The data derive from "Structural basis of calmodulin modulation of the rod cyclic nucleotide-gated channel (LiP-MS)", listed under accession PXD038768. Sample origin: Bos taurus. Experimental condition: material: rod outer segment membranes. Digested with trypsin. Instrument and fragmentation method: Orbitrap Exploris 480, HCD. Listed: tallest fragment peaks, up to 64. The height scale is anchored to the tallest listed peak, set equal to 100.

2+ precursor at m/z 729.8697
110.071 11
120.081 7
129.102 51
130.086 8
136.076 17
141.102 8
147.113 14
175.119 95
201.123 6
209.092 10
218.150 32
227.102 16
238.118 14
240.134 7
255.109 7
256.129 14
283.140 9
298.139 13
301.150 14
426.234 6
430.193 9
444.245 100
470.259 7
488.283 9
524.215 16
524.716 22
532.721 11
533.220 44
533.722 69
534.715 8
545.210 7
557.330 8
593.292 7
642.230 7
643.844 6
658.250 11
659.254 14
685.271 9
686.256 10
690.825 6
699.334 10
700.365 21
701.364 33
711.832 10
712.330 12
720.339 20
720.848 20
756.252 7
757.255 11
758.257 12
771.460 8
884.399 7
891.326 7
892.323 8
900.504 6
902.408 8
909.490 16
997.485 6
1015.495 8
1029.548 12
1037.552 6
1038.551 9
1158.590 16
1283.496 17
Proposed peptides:
  [+57.0215]-DKEEETLIPEAK (prob. 70%)
  D[+57.0215]KEEETLIPEAK (prob. 20%)
Protein: Sodium/potassium/calcium exchanger 1 (SLC24A1, Q28139); Neutral mass: 1457.725 Da
Peak identities, taking the likeliest candidate:
110.071 11 ?
120.081 7 ?
129.102 51 y1-18
130.086 8 y1-17
136.076 17 ?
141.102 8 ?
147.113 14 y1
175.119 95 ?
201.123 6 y2-17
209.092 10 ?
218.150 32 y2
227.102 16 ?
238.118 14 ?
240.134 7 ?
255.109 7 ?
256.129 14 ?
283.140 9 b2-18
298.139 13 internal-PEA
301.150 14 b2
426.234 6 y4-18
430.193 9 b3
444.245 100 y4
470.259 7 ?
488.283 9 ?
524.215 16 ?
524.716 22 ?
532.721 11 ?
533.220 44 ?
533.722 69 ?
534.715 8 ?
545.210 7 ?
557.330 8 y5
593.292 7 ?
642.230 7 ?
643.844 6 y11(2+)
658.250 11 ?
659.254 14 ?
685.271 9 ?
686.256 10 ?
690.825 6 ?
699.334 10 ?
700.365 21 ?
701.364 33 ?
711.832 10 ?
712.330 12 ?
720.339 20 ?
720.848 20 ?
756.252 7 ?
757.255 11 ?
758.257 12 ?
771.460 8 y7
884.399 7 b7-18
891.326 7 ?
892.323 8 ?
900.504 6 y8
902.408 8 b7
909.490 16 ?
997.485 6 b8-18
1015.495 8 b8
1029.548 12 y9
1037.552 6 ?
1038.551 9 ?
1158.590 16 y10
1283.496 17 ?